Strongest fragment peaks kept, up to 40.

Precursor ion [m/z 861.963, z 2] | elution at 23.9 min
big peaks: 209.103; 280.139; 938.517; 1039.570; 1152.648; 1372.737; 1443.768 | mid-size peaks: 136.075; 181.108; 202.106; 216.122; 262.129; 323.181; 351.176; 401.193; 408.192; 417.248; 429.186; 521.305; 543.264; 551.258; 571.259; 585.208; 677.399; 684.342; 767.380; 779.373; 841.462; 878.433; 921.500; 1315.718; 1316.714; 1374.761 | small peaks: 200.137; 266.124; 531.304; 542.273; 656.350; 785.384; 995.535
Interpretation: AAHAGYLTPPNVIWGR
Confidence: probable
Mods: none
Calculated monoisotopic mass: 1721.9002 Da
Explained intensity: 85%
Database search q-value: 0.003
Measured neutral mass: 1721.911 Da
Specificity: one end was not made by the enzyme
Residues whose order the peaks leave open: A1-H3, P10-V12, I13-R16
Assigned peaks: {"immonium Y": 136.08, "int. AH-CO": 181.11, "int. AH": 209.10, "b3-H2O": 262.13, "int. HAG": 266.12, "b3": 280.14, "a4": 323.18, "b4": 351.18, "y3-NH3": 401.19, "b5": 408.19, "int. HAGY": 429.19, "int. PPNVI": 521.31, "y4": 531.30, "a6": 543.26, "b6": 571.26, "a7": 656.35, "b7": 684.34, "b8-H2O": 767.38, "b8": 785.38, "y7": 841.46, "y8-NH3": 921.50, "y8": 938.52, "y9": 1039.57, "y10": 1152.65, "y11": 1315.72, "y11 M+1": 1316.71, "y12": 1372.74, "y13": 1443.77}

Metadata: Peptides were generated by digestion with trypsin. Acquired with HCD fragmentation.